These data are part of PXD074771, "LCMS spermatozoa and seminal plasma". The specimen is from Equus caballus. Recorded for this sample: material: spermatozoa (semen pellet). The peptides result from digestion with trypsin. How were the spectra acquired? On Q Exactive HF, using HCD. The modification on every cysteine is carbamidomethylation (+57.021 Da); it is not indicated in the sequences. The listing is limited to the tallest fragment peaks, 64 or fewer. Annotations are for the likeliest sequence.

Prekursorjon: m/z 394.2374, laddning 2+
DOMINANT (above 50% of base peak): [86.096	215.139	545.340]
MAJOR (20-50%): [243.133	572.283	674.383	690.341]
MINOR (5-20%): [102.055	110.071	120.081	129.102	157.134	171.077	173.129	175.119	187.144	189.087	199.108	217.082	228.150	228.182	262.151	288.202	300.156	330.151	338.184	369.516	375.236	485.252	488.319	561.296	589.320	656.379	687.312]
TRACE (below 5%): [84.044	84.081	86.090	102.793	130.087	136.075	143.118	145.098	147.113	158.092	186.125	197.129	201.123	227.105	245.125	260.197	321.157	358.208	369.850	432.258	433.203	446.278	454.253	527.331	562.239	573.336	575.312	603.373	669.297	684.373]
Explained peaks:
175.119: y1
262.151: y2
375.236: y3
488.319: y4
545.340: y5
674.383: y6
243.133: b2
300.156: b3
158.092: y1-NH3
245.125: y2-NH3
358.208: y3-NH3
527.331: y5-H2O
656.379: y6-H2O
215.139: a2
173.129: internal LS-CO
201.123: internal LS
84.044: immonium E-H2O
86.096: immonium L/I
102.055: immonium E
Proposed peptides:
* LEGLLSR	very high
Modified residues: none | Elemental formula: C34H62N10O11 | Monoisotopic mass: 786.4600 Da | Precursor error: +0.4 ppm | Matched intensity: 59% | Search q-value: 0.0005 | Protein: 5-oxoprolinase, ATP-hydrolysing (OPLAH, A0A9L0RMX3) | Taxon: Equus caballus | Observed mass: 786.460 Da | Stretches of unproven order: none